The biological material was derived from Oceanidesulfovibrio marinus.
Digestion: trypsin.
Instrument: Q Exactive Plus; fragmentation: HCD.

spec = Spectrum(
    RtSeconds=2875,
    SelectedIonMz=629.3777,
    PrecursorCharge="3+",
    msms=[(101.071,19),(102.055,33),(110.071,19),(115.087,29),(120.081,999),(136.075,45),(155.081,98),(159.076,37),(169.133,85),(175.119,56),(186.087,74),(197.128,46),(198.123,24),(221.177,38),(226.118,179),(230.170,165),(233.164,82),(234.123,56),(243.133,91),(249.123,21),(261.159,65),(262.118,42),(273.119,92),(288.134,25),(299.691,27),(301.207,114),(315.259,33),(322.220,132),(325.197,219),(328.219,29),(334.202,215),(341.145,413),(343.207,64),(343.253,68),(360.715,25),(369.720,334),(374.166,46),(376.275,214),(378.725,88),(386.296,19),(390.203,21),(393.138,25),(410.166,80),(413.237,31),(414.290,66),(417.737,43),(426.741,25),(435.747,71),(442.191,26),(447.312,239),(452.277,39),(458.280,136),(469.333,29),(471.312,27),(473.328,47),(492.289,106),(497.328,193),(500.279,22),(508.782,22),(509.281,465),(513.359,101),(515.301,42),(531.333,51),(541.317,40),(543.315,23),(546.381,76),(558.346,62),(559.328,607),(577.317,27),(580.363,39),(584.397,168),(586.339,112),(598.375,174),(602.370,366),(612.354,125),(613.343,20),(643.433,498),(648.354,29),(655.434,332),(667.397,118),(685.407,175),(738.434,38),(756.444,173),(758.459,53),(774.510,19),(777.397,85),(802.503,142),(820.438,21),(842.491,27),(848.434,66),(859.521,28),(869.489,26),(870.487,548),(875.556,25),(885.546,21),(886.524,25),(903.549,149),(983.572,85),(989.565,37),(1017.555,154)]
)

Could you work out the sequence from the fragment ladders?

Taking the precursor at m/z 629.3777 with its charge of 3+, we get a neutral mass of 1885.111 Da.

y series, C-terminal residue first, counted from water plus a proton (19.018):
y1 376.275: +357.257 = K(+229.16)
y2 447.312: +71.037 = A
y3 546.381: +99.069 = V
y4 643.433: +97.052 = P
y5 758.459: +115.026 = D
y? 886.524: +128.065 = possibly Q, or A + G
y? 983.572: +97.048 = P
What remains between the final y ion and the whole peptide (MH+)? 902.55 = unidentified residues

b-ion series, N-terminus onward, starting at 1.007 (a proton):
b1 301.207: +300.200 = A with the terminal +229.16
b2 414.290: +113.083 = L/I
b3 513.359: +99.069 = V
b4 584.397: +71.038 = A
b5 655.434: +71.037 = A
b6 802.503: +147.069 = F
b7 903.549: +101.046 = T

The steps fix (tmt)-ALVAAFTP[128.065]DPVAK(tmt), where a mass stands for residues that they leave open. L is written for L/I.

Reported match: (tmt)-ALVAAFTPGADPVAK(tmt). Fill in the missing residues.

GA accounts for the 128.065 gap (calc. 128.059).
The whole peptide comes to 1885.108 Da, against 1885.111 measured.

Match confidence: 99%
Explained peaks: 376.275 [y1 +K(tmt)], 447.312 [y2 +A], 546.381 [y3 +V], 643.433 [y4 +P], 322.220 [y4++], 758.459 [y5 +D], 886.524 [y7 +GA], 983.572 [y8 +P], 492.289 [y8++], 301.207 [b1 +(tmt)-A], 414.290 [b2 +L], 513.359 [b3 +V], 584.397 [b4 +A], 655.434 [b5 +A], 802.503 [b6 +F], 903.549 [b7 +T], 869.489 [y7-NH3], 885.546 [b7-H2O], 386.296 [a2], 774.510 [a6], 875.556 [a7], 226.118 [internal PGA], 341.145 [internal PGAD], 120.081 [imm F], 230.170 [cleaved tag]